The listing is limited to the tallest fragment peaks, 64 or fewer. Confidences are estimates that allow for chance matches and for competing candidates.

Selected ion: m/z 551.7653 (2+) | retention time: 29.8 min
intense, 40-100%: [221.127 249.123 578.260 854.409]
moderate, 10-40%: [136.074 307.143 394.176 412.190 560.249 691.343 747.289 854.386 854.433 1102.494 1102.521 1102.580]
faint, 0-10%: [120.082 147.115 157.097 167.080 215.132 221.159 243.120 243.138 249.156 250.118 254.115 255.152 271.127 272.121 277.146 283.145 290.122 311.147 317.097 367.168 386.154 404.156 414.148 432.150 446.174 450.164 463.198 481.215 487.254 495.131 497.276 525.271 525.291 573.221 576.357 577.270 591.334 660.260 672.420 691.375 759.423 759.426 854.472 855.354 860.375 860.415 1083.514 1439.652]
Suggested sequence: TFYIPSSC[Carbamidomethyl]K (prob. 99%)
Mods: carbamidomethylation on C8
Molecular formula: C50H75N11O15S
Calculated mass: 1101.5165 Da
Explained intensity: 66%
Bond coverage: 6 of 8
Protein match: Keratin-associated protein 16-1 (Krtap16-1, A2A5X5)
Organism: Mus musculus
Order not fixed by the main ion series: T1-F2, P5-S6
Assignments:
imm F: 120.082
imm Y: 136.074
y1: 147.115
a2: 221.127
b2: 249.123
y2-17: 290.122
y2: 307.143
y3: 394.176
b3: 412.190
y4-18: 463.198
a4: 497.276
b4: 525.271
y5-18: 560.249
y5: 578.260
y6: 691.343
y7: 854.409
p: 1102.521

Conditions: Digestion of the proteins employed trypsin. The measurements were made on TripleTOF 5600.